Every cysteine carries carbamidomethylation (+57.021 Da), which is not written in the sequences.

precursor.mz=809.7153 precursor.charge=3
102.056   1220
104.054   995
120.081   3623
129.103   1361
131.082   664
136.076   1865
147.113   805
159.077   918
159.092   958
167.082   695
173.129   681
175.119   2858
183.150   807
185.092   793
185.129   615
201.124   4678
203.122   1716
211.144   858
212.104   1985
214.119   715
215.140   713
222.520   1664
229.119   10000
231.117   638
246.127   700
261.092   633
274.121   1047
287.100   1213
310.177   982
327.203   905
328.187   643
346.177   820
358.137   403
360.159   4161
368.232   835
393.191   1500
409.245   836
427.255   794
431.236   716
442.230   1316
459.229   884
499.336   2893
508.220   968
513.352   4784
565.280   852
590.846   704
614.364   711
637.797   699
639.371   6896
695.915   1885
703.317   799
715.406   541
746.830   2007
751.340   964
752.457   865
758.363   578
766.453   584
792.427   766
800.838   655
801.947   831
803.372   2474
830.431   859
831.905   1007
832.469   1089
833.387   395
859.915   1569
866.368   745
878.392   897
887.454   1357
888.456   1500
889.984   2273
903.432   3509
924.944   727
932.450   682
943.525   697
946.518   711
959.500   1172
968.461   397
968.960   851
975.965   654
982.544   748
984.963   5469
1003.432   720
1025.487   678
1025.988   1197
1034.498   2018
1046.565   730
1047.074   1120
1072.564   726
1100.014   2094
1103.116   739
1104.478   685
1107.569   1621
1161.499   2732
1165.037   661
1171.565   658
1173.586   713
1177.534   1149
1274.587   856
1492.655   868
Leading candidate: VEMVYSLLSMLGTHDKDDMSR
Estimated confidence: 99%
Close rivals: none
Monoisotopic mass: 2426.1280 Da; Explained intensity: 47%; Bond coverage: 17 of 20; Protein: Adenomatous polyposis coli protein (APC, P25054); Position in protein: 312-332; Precursor neutral mass: 2426.124 Da
Ion assignments: 102.056 [immonium E]; 104.054 [immonium M]; 131.082 [int GT-CO]; 136.076 [immonium Y]; 159.077 [int GT]; 175.119 [y1]; 201.124 [a2]; 203.122 [int MV-CO]; 229.119 [b2]; 231.117 [int MV]; 261.092 [int EM]; 360.159 [b3]; 393.191 [y3]; 431.236 [a4]; 459.229 [b4]; 508.220 [y4]; 637.797 [y11^2+]; 703.317 [y12^2+]; 746.830 [y13^2+]; 751.340 [y6]; 803.372 [y14^2+]; 859.915 [y15^2+]; 866.368 [y7]; 903.432 [y16^2+]; 975.965 [y17-H2O^2+]; 984.963 [y17^2+]; 1003.432 [y8]; 1025.487 [y18-H2O^2+]; 1025.988 [y18-NH3^2+]; 1034.498 [y18^2+]; 1100.014 [y19^2+]; 1104.478 [y9]; 1161.499 [y10]; 1274.587 [y11]; 1492.655 [y13]

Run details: The analysed material came from Homo sapiens. Sample conditions: material: kidney tissue; method: LC-MS/MS, Q Exactive HF. Digested with trypsin. The experiment used HCD for fragmentation.